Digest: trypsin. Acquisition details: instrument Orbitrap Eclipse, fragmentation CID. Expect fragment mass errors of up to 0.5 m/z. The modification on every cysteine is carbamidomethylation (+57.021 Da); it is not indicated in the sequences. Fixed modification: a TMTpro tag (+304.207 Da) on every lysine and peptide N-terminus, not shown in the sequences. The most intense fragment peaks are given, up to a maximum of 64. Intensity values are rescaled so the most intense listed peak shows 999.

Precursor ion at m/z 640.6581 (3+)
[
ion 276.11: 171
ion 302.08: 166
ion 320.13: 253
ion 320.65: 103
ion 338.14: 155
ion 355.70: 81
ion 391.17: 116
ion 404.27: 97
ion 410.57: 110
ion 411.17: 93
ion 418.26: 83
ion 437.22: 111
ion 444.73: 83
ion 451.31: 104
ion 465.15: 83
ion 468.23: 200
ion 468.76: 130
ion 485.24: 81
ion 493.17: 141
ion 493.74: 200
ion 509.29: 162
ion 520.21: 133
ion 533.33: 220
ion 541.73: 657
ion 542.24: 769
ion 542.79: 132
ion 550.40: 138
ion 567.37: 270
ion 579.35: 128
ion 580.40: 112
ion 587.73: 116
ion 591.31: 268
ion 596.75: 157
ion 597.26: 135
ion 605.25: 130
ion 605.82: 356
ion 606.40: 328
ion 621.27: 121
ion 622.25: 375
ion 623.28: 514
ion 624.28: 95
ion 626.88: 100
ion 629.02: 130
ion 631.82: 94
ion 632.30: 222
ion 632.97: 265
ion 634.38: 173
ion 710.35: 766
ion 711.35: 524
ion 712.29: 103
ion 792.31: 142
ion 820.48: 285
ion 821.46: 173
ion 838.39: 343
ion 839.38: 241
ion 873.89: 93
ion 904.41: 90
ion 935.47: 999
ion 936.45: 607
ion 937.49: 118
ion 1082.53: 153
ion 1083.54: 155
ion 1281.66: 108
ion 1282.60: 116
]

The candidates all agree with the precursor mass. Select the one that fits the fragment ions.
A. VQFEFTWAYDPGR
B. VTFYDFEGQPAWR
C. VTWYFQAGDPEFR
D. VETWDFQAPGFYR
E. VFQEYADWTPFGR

D. For the b and y ions, the match counts are 2 for A, 2 for B, 3 for C, 16 for D and 2 for E.

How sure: very strong, 99%
Annotation: 320.13: y2-H2O or y5^2, 338.14: y2, 355.70: y6^2, 404.27: b1, 468.23: y3-NH3 or b5^2, 485.24: y3, 493.74: y8^2, 533.33: b2, 541.73: b6^2, 542.24: y4, 596.75: b7-H2O^2, 605.82: b7^2, 606.40: a3, 621.27: y5-H2O, 622.25: y5-NH3, 632.30: b8-H2O^2, 634.38: b3, 710.35: y6, 820.48: b4, 821.46: b4 isotope, 838.39: y7, 873.89: b12^2, 935.47: b5, 936.45: b5 isotope, 1082.53: b6, 1281.66: b8